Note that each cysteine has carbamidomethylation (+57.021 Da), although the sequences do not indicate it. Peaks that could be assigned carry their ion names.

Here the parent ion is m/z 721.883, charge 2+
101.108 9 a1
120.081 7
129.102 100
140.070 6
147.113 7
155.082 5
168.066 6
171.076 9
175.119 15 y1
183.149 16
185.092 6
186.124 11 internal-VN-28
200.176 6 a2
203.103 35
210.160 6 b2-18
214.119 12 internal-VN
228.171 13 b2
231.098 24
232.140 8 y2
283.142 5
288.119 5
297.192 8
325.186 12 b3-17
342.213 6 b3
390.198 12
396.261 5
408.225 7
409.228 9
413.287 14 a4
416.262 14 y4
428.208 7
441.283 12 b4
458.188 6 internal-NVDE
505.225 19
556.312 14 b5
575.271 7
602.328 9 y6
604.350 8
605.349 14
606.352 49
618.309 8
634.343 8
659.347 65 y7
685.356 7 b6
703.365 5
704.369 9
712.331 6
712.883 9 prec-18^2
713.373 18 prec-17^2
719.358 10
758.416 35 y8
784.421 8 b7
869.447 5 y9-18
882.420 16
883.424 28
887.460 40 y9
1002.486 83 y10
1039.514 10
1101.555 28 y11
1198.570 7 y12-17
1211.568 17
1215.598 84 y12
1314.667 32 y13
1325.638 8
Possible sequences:
#1 KVNVDEVGGEALGR (secure)
Modifications: none; Matched intensity: 54%; Source protein: Hemoglobin subunit beta (HBB, P68871); Position in protein: 18-31; Neutral mass: 1441.751 Da; Termini: one end was not made by the enzyme; Residues the ladder does not order: G9-E10, A11-L12

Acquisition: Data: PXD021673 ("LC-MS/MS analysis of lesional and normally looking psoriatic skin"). The sample derives from Homo sapiens. Label-free proteomics of skin biopsies comparing lesional and normally looking (uninvolved) skin of plaque psoriasis patients with skin of healthy volunteers. Each patient gave a paired lesional and uninvolved biopsy; volunteers gave one biopsy each (5 per group). Differentially expressed proteins were examined for metabolic changes and estrogen-responsive proteins. Sample details: material: healthy skin; clinical group: healthy volunteer. The proteins were cleaved with trypsin. Run on Q Exactive, fragmented with HCD.